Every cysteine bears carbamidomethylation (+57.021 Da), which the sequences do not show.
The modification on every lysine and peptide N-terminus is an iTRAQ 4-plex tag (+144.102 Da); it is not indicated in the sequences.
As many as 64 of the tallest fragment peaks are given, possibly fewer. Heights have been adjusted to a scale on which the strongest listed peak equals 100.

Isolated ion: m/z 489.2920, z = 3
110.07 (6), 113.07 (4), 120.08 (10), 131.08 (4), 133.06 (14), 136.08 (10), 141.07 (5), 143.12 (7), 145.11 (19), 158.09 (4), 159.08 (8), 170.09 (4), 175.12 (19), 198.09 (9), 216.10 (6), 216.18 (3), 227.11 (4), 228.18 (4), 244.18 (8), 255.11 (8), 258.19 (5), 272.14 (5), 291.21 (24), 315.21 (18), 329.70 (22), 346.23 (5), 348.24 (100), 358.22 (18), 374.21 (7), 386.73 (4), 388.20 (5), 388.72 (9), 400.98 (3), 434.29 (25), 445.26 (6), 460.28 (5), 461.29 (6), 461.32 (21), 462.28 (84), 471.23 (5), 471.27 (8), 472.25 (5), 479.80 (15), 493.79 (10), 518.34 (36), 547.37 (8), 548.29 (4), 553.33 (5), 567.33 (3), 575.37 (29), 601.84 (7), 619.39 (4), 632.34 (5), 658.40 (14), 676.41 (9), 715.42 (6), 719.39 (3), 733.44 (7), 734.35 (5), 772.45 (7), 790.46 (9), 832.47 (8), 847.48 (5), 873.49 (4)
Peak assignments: {"348.24": "y2", "462.28": "b3", "518.34": "y4", "575.37": "b4", "434.29": "a3", "291.21": "y1", "329.70": "y6-18^2", "461.32": "y3", "145.11": "tag ion", "358.22": "y7-18^2", "315.21": "b2", "658.40": "b5-18", "120.08": "F immonium", "493.79": "y10-18^2", "198.09": "internal TGG-18", "676.41": "b5", "790.46": "b7", "159.08": "internal TG", "547.37": "a4", "244.18": "b1", "733.44": "b6", "772.45": "b7-18", "715.42": "b6-18", "216.10": "internal TGG", "141.07": "internal TG-18", "847.48": "b8", "131.08": "internal TG-28", "619.39": "y5", "873.49": "y9-18", "386.73": "y8-18^2", "216.18": "a1", "567.33": "y11-18^2"}
Candidate: VAFITGGGTGLGK (0.99)
Modifications: only the fixed ones
Monoisotopic mass: 1464.8544 Da
Error: -0.2 ppm
Explained intensity: 72%
Bond coverage: 12 of 12
Protein's organism: Mus musculus
Observed mass: 1464.854 Da

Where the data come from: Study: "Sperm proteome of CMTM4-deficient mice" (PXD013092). Sample source (organism): Mus musculus. Sample conditions: material: sperm; itraq mix: Cmtm4 knockout and wild type. The peptides come from proteins digested with trypsin. MS used: Q Exactive.